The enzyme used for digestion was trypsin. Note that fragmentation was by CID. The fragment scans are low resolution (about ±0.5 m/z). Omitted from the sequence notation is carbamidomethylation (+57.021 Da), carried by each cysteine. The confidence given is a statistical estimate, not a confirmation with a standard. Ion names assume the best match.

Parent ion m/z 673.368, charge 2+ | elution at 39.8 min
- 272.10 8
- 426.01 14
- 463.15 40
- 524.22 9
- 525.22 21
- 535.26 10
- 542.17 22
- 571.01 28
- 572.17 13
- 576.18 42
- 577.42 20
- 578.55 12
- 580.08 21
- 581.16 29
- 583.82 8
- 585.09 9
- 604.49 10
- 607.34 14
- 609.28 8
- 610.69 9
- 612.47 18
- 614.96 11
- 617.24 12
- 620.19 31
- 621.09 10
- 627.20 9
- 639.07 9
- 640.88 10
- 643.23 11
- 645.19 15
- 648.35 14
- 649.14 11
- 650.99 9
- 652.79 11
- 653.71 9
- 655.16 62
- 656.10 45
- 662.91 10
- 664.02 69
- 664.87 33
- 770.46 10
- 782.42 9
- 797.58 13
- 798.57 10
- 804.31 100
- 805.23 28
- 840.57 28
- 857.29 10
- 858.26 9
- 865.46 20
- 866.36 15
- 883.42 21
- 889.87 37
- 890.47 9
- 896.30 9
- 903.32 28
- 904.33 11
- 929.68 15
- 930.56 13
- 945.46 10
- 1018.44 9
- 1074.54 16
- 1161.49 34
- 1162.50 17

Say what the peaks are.
b3 at 272.10; b5-NH3 at 426.01; y4 at 463.15; b6-H2O at 524.22; b6-NH3 at 525.22; b6 at 542.17; y5 at 576.18; y11²⁺ at 581.16; precursor-H2O²⁺ at 664.02; y7 at 804.31; y7 iso1 at 805.23; b9-H2O at 865.46; b9 at 883.42; y8 at 903.32; y8 iso1 at 904.33; y10 at 1074.54; y11 at 1161.49; y11 iso1 at 1162.50

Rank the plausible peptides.
  LASGNVEVLTQSK [99%]